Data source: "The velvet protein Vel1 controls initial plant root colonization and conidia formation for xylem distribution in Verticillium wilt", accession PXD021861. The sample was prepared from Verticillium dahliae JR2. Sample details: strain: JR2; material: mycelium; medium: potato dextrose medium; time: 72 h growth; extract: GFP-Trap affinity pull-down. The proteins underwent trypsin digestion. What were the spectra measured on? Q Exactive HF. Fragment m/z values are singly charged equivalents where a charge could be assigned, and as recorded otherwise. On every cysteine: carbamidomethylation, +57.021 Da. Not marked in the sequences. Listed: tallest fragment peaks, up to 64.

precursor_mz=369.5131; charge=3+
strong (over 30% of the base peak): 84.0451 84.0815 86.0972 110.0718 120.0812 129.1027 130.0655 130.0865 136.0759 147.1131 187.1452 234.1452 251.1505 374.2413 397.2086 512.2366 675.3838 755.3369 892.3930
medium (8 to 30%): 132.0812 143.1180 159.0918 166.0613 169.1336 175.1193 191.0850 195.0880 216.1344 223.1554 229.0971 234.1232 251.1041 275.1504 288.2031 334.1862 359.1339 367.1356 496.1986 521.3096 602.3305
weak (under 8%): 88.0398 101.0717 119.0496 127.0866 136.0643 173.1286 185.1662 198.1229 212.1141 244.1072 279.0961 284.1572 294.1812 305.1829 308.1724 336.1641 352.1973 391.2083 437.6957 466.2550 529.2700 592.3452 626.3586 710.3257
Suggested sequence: TLHGWDYSK - 0.99
Modifications: none
Chemical formula: C51H71N13O15
Monoisotopic mass: 1105.5193 Da
Matched intensity: 64%
Order taken from the database: T1-L2, G4-W5
Peak identities: immonium K-NH3 84.0815 | immonium L/I 86.0972 | immonium D 88.0398 | immonium H 110.0718 | y1-H2O 129.1027 | y1-NH3 130.0865 | immonium Y 136.0759 | y1 147.1131 | immonium W 159.0918 | a2 187.1452 | int HG 195.0880 | y2-H2O 216.1344 | int LH-CO 223.1554 | y2 234.1452 | int GW 244.1072 | int YS 251.1041 | int LH 251.1505 | int DY 279.0961 | int LHG 308.1724 | b3-H2O 334.1862 | b3 352.1973 | int GWD 359.1339 | b4-H2O 391.2083 | y3 397.2086 | y7-H2O^2 437.6957 | y4 512.2366 | b6 710.3257 | y6 755.3369 | y7 892.3930